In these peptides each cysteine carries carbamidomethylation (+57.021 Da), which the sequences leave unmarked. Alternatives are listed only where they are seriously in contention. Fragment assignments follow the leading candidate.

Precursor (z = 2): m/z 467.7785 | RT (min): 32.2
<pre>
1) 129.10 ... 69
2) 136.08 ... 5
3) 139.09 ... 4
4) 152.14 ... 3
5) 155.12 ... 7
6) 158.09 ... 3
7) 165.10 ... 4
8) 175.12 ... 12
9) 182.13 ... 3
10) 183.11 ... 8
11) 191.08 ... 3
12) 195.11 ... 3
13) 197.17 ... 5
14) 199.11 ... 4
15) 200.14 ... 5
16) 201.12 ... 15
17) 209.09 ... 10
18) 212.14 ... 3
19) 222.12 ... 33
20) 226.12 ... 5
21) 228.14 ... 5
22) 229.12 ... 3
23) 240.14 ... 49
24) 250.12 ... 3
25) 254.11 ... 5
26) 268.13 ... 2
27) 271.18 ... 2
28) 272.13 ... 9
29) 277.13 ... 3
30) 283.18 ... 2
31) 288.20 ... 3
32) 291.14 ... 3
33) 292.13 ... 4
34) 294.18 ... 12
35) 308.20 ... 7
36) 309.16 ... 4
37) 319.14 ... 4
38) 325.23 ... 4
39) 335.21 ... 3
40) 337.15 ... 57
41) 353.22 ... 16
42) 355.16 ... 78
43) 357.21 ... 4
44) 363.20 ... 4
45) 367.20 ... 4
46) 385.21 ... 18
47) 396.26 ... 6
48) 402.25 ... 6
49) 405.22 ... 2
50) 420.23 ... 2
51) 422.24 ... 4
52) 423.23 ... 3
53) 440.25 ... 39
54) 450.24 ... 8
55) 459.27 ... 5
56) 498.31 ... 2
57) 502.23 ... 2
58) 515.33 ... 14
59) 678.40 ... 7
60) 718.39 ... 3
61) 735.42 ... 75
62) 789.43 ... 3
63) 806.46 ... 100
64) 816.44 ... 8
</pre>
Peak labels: 175.12 is y1 +R; 288.20 is y2 +L; 402.25 is y3 +N; 515.33 is y4 +L; 678.40 is y5 +Y; 735.42 is y6 +G; 806.46 is y7 +A; 200.14 is b2 +KA; 420.23 is b4 +GY; 158.09 is y1-NH3; 271.18 is y2-NH3; 498.31 is y4-NH3; 718.39 is y6-NH3; 789.43 is y7-NH3; 182.13 is b2-H2O; 183.11 is b2-NH3; 240.14 is b3-NH3; 459.27 is precursor-NH3++; 292.13 is internal-AGY; 405.22 is internal-AGYL; 136.08 is imm Y
Best match: KAGYLNLR
Confidence: 0.99
Not ruled out: none
Chemical formula: C42H71N13O11 | Theoretical neutral mass: 933.5396 Da | Bonds covered: 7 of 7 | Protein: DCC-interacting protein 13-beta (APPL2, Q8NEU8) | Species: Homo sapiens

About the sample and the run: The sample originates from Homo sapiens. Tandem mass spectra were obtained by HCD.